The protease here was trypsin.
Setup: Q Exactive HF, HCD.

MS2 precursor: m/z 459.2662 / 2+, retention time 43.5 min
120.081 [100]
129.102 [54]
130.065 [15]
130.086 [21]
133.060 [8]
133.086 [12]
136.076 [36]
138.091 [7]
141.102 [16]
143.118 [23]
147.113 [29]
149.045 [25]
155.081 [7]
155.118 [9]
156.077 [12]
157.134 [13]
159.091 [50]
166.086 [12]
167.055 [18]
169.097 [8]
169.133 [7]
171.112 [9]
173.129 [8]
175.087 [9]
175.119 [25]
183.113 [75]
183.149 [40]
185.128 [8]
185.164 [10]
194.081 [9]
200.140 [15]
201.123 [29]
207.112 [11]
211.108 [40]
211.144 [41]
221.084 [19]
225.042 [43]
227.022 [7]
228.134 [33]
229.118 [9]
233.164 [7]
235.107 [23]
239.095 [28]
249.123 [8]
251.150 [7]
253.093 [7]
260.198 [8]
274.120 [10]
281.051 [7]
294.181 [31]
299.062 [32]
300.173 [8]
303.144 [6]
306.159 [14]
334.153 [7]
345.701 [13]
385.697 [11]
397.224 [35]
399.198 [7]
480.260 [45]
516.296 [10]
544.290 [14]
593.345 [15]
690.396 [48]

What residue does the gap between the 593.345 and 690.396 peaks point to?
The gap is 97.051, which matches proline (P), residue mass 97.053.

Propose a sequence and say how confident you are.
{"LNPLWFK": 0.98}

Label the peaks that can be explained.
120.081 (imm(F)), 129.102 (y1-H2O), 159.091 (imm(W)), 690.396 (y5), 480.260 (y3), 211.108 (b2-NH3), 397.224 (internal PLW), 228.134 (b2), 294.181 (y2), 147.113 (y1), 130.086 (y1-NH3), 593.345 (y4), 200.140 (a2), 544.290 (internal PLWF), 345.701 (y5^2)

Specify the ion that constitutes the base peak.
m/z 120.081 is imm(F): the immonium ion of phenylalanine.

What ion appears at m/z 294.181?
The peak at m/z 294.181 is assigned to y2, which represents the last 2 residues (FK), charge 1+.